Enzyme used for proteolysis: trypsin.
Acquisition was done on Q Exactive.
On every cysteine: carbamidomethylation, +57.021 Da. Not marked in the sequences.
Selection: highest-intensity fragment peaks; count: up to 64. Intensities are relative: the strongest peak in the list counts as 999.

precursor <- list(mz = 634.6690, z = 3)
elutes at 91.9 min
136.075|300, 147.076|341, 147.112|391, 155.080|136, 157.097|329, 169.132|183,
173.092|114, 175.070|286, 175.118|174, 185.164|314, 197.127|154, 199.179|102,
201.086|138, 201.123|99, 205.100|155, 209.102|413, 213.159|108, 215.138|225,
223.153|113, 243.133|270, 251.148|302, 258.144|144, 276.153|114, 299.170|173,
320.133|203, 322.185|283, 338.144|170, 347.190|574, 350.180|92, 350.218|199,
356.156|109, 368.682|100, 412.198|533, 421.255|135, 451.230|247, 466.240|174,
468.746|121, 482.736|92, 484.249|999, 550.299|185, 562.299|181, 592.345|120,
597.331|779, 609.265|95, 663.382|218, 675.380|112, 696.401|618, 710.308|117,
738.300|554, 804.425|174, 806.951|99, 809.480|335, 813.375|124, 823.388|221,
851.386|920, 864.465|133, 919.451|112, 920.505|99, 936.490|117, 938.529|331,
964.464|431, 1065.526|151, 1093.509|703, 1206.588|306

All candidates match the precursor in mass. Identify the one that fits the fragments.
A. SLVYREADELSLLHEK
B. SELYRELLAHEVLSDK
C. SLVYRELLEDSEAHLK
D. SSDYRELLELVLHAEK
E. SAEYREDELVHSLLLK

SSDYRELLELVLHAEK, choice D. The number of matched b and y ions is 3 for A, 1 for B, 4 for C, 19 for D and 1 for E.

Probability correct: 0.99
Interpreted peaks: 484.249 (y4); 851.386 (b7); 597.331 (y5); 1093.509 (b9); 696.401 (y6); 347.190 (y3); 738.300 (b6); 964.464 (b8); 209.102 (internal HA); 147.112 (y1); 147.076 (a2); 809.480 (y7); 938.529 (y8); 185.164 (internal LV-28); 1206.588 (b10); 251.148 (internal LH); 136.075 (immonium Y); 175.070 (b2); 322.185 (internal LHA); 243.133 (internal EL); 451.230 (internal LHAE); 215.138 (internal EL-28); 823.388 (a7); 320.133 (internal HAE-18); 350.218 (internal VLH); 562.299 (internal YREL); 466.240 (y4-18); 299.170 (y5(2+)); 338.144 (internal HAE); 258.144 (y2-18); 201.086 (internal AE); 421.255 (internal VLHA); 864.465 (y14(2+)); 710.308 (a6); 173.092 (internal AE-28); 276.153 (y2); 223.153 (internal LH-28); 213.159 (internal LV); 920.505 (y8-18); 806.951 (y13(2+)); 609.265 (b5); 482.736 (b8(2+))